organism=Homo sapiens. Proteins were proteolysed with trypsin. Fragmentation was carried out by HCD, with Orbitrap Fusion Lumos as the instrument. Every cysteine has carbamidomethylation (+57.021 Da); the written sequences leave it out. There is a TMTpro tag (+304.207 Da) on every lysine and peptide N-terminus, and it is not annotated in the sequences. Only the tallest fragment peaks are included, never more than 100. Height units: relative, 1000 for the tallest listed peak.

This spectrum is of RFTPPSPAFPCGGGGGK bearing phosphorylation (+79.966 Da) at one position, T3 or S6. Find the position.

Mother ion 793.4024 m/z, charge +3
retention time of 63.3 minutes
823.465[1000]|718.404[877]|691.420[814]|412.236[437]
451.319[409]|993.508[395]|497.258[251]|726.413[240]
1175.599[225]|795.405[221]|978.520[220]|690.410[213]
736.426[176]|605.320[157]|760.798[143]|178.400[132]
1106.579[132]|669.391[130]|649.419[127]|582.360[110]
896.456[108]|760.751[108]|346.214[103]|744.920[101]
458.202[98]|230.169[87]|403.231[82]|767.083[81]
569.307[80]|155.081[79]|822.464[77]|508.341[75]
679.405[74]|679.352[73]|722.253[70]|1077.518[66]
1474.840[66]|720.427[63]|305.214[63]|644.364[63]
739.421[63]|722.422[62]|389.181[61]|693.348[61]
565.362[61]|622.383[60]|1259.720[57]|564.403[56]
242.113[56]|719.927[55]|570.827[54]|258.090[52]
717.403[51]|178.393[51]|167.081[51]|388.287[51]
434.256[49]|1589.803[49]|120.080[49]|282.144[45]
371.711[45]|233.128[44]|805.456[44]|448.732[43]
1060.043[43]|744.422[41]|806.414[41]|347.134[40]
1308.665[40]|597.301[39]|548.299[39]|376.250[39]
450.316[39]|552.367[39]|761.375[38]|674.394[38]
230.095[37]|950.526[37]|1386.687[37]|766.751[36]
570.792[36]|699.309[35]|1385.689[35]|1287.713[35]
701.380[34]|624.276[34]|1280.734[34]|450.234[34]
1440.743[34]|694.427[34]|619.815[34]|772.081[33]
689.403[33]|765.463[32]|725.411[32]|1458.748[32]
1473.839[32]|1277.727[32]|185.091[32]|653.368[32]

The modification sits at T3, so the peptide is RFT[Phospho]PPSPAFPCGGGGGK. The assignment to T3 agrees with y14++ at 795.405 and y14 at 1589.803, while the assignment to S6 does not.

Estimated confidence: 95%
Labelled peaks: 691.420 b3-H3PO4; 451.319 y1; 993.508 y8; 497.258 y8++; 795.405 y14++; 736.426 y6; 896.456 y7; 760.751 prec-H3PO4+++; 346.214 b3-H3PO4++; 508.341 y2; 679.405 y5; 305.214 intact tag; 644.364 b9-H3PO4++; 693.348 b9++; 565.362 y3; 622.383 y4; 570.827 b8-H3PO4++; 1589.803 y14; 120.080 imm F; 282.144 internal PPS; 448.732 y7++; 1308.665 y11; 597.301 internal PPSPAF; 1386.687 b9 13C; 570.792 y9++; 1385.689 b9; 1287.713 b9-H3PO4; 450.234 internal PPSPA; 619.815 b8++